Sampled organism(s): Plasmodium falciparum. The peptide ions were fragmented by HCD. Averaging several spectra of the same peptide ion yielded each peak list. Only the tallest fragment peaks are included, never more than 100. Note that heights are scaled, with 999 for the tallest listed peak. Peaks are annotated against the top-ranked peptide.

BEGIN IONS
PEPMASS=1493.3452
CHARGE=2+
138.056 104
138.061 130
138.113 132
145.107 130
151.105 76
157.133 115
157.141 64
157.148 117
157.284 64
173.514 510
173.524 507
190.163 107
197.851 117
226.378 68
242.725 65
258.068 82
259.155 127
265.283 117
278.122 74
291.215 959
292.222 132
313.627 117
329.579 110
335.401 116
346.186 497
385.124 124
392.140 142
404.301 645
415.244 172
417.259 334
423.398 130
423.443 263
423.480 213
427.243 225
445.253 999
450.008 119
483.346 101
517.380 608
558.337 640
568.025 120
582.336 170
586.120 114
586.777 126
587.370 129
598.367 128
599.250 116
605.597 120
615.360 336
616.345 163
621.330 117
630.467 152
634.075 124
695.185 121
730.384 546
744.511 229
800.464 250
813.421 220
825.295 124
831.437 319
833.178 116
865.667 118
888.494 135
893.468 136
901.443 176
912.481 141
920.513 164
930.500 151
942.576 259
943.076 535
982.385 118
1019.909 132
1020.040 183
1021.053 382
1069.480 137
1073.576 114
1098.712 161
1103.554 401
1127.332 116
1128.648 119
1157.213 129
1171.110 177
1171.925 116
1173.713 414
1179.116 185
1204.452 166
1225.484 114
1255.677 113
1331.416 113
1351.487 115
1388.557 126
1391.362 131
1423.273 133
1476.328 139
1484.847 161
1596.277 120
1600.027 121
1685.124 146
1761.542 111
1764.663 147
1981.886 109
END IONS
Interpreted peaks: y1 +K[iTRAQ4plex] = 291.215; y2 +I = 404.301; y3 +L = 517.380; y4 +I = 630.467; y5 +N = 744.511; y9 = 1098.712; y15^2 = 942.576; y19^2 = 1128.648; b1 +[iTRAQ4plex]-N = 259.155; b2 +S = 346.186; b3 +V = 445.253; b4 +I = 558.337; b5 +G = 615.360; b6 +D = 730.384; b7 +T = 831.437; b8 +V = 930.500; b3-H2O = 427.243; b7-H2O = 813.421; b8-H2O = 912.481; a3 = 417.259; a5 = 587.370; precursor-NH3^2 = 1484.847; internal PLK[iTRAQ4plex] = 483.346; internal DPLK[iTRAQ4plex] = 598.367; intact tag = 145.107; y1+i = 292.222; y15^2+i = 943.076
Match: [iTRAQ4plex]-NSVIGDTVGDPLK[iTRAQ4plex]DTSGPSLNILIK[iTRAQ4plex]
Confidence: almost certain
Competing matches: nothing close
Modifications: an iTRAQ 4-plex tag on the N-terminus, an iTRAQ 4-plex tag on K13 and an iTRAQ 4-plex tag on K25; Chemical formula: C123[13C]9H225N32[15N]3O42; Matched intensity: 45%; Backbone bonds with an ion: 15 of 24